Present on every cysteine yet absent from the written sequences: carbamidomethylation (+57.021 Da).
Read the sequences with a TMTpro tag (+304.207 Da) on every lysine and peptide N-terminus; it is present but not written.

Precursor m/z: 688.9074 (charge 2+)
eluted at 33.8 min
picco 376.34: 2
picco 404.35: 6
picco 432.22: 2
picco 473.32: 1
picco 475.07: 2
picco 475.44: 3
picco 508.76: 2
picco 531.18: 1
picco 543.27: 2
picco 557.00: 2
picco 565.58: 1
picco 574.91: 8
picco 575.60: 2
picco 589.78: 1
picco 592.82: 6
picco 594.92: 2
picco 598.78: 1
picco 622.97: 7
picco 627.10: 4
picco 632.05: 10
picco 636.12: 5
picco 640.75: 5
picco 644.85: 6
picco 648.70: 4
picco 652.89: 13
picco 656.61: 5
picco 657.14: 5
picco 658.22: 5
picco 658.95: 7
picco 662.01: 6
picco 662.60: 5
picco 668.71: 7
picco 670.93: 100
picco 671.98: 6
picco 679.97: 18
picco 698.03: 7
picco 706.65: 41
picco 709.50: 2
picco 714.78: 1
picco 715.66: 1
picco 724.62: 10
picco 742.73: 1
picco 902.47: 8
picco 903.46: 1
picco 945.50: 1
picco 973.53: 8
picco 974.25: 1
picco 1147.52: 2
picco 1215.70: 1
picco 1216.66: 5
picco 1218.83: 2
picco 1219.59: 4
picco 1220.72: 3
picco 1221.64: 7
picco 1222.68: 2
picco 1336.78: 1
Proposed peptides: {"VAPHHVASVR": "probable, 90%"}
Formula: C55[13C]7H102N18[15N]2O15
Calculated mass: 1375.8009 Da
Error: -0.5 ppm
Protein's organism: Streptomyces formicae
Observed mass: 1375.800 Da
Matched peaks:
* 376.34 = a1
* 404.35 = b1
* 475.44 = b2
* 679.97 = precursor-18^2+
* 902.47 = y8
* 903.46 = y8 13C
* 973.53 = y9

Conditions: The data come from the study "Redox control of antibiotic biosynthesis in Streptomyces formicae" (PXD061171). Species: Streptomyces formicae. Conditions of this sample: material: whole-cell biomass; medium: SFM agar; time: 5 days growth. The protein sample was treated with trypsin for digestion. For these measurements the instrument was Orbitrap Eclipse and fragmentation was done by CID. Fragments were measured at unit resolution, so match them within 0.5 m/z.